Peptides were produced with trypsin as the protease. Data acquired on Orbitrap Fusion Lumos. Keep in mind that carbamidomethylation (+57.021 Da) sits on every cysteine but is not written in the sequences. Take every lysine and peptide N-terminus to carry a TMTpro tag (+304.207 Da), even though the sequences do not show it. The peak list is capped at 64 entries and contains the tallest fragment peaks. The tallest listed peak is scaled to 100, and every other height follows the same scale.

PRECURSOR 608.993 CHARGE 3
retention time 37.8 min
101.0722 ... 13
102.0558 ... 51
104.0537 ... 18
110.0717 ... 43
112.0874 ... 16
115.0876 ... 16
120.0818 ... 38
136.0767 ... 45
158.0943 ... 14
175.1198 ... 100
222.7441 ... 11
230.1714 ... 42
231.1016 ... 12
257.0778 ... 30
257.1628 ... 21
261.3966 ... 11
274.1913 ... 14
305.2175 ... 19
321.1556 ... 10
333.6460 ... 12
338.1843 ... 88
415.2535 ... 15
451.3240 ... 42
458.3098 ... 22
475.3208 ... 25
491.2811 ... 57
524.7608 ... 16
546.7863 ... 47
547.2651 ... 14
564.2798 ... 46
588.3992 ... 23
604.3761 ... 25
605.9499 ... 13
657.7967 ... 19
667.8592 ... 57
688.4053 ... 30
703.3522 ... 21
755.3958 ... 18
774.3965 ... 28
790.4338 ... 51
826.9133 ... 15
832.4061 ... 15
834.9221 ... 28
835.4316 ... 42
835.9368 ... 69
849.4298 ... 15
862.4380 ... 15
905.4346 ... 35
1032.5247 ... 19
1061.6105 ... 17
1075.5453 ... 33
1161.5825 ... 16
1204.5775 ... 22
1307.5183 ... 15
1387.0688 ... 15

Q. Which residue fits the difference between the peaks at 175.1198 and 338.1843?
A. Gap 163.0645: tyrosine (Y), residue mass 163.0633.

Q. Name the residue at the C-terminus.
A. Arginine [R].

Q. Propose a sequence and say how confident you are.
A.
#1 ADIEGLMARPEYR (secure, 99%)

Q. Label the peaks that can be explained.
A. 175.1198 y1 | 338.1843 y2 | 491.2811 b2 | 102.0558 imm(E) | 790.4338 b5 | 546.7863 y9 2+ | 564.2798 y4 | 136.0767 imm(Y) | 905.4346 y7-NH3 | 1075.5453 y9-NH3 | 774.3965 y6-NH3 | 1204.5775 y10-NH3 | 703.3522 y5-NH3 | 305.2175 cleaved tag | 104.0537 imm(M) | 112.0874 imm(R-NH3) | 158.0943 y1-NH3 | 321.1556 y2-NH3

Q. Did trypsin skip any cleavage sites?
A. Missed cleavages: none.

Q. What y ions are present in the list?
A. y1, y2, y4 and y9.

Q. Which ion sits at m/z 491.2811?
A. Ion b2 is the peak at m/z 491.2811: the first 2 residues (AD), charge 1+.

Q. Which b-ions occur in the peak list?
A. b2 and b5.